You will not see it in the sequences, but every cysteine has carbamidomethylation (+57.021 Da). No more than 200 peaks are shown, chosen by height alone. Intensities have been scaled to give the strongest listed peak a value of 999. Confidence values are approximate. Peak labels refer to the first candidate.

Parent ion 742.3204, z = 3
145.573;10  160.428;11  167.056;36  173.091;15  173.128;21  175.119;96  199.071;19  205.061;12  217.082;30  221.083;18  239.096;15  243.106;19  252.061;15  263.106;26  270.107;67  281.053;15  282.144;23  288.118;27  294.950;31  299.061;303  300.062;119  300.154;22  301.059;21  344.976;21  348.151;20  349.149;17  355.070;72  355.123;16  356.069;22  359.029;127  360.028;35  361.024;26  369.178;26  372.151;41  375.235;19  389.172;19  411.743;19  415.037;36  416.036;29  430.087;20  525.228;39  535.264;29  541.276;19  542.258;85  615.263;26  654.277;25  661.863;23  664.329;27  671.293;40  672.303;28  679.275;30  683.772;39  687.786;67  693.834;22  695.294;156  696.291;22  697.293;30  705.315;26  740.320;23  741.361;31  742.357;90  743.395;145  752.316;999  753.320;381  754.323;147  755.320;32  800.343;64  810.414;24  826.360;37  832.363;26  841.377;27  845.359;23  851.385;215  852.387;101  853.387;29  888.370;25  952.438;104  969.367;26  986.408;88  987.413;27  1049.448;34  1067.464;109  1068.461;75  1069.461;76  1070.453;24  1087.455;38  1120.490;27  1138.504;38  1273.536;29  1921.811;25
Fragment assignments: 175.12 (y1 +R), 375.24 (y3 +SL), 535.26 (y4 +C), 695.29 (y5 +C), 348.15 (y5^2), 752.32 (y6 +G), 851.39 (y7 +V), 952.44 (y8 +T), 1067.46 (y9 +D), 1138.50 (y10 +A), 243.11 (b3 +AGN), 372.15 (b4 +E), 542.26 (b5 +K[Acetyl]), 671.29 (b6 +E), 800.34 (b7 +E), 986.41 (b9 +GE), 1087.46 (b10 +T), 1273.54 (b12 +AD), 687.79 (b13^2 +T), 969.37 (b18^2), 1049.45 (y9-H2O), 1120.49 (y10-H2O), 355.12 (b4-NH3), 525.23 (b5-NH3), 654.28 (b6-NH3), 679.28 (b13-NH3^2), 173.09 (internal-TA), 199.07 (internal-DT-H2O), 217.08 (internal-DT), 270.11 (internal-GET-H2O), 282.14 (internal-EK[Acetyl]-H2O), 288.12 (internal-GET), 300.15 (internal-EK[Acetyl]), 672.30 (b6 iso1), 753.32 (y6 iso1), 754.32 (y6 iso2), 755.32 (y6 iso3), 852.39 (y7 iso1), 853.39 (y7 iso2), 987.41 (b9 iso1), 1068.46 (y9 iso1), 1069.46 (y9 iso2)
Assignment: AGNEK[Acetyl]EEGETADTVGCCSLR (55%); or [Acetyl]-AGNEKEEGETADTVGCCSLR (40%)
Positional isomers that this scan does not fully resolve.
Taxon: Homo sapiens

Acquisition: The sample analysed here came from Homo sapiens. The sample: run type: fraction series; strain: Jurkat; material: cell lysate; extract: ubiquitinated peptides (COFRADIC enrichment); method: Q Exactive. The protein sample was treated with trypsin for digestion. Frag. method: HCD.